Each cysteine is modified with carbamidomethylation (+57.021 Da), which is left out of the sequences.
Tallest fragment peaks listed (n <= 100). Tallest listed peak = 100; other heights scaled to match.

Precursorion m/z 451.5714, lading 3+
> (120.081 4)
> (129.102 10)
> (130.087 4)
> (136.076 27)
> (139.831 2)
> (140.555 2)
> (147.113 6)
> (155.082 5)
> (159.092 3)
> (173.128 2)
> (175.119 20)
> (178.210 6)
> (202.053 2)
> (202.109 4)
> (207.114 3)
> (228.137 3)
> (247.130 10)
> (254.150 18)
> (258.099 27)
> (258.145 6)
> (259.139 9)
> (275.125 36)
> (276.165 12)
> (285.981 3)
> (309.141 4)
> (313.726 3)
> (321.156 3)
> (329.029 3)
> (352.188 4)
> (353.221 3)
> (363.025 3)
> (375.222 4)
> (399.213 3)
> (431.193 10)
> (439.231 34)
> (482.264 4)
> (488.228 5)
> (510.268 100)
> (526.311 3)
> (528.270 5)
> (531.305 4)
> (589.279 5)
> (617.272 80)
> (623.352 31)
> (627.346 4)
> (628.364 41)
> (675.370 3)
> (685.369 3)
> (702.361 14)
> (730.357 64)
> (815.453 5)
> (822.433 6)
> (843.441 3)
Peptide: MRAEELLAYTR (confidence 99%)
Mods: none
Chemical formula: C58H97N17O18S
Calculated monoisotopic mass: 1351.6918 Da
Mass error: +0.4 ppm
Explained intensity: 60%
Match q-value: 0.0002
Source protein: Uncharacterized protein CG5098-like (LOC113508731, A0A7E5X522)
Precursor neutral mass: 1351.692 Da
Interpreted peaks:
175.119 y1
276.165 y2
439.231 y3
510.268 y4
623.352 y5
488.228 b4
617.272 b5
309.141 b5^2+
730.357 b6
843.441 b7
259.139 y2-17
589.279 a5
702.361 a6
136.076 imm(Y)

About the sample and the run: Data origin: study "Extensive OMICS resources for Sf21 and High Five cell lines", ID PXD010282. Species in the dataset: Spodoptera frugiperda and Trichoplusia ni. Experimental condition: strain: High Five; material: cells; extract: tryptic peptides, high pH reversed-phase prefractionated; method: MaxQuant Andromeda peak list, HCD FTMS. Proteolysis was carried out with trypsin. The software merged each recognised isotope cluster into one peak at charge 1.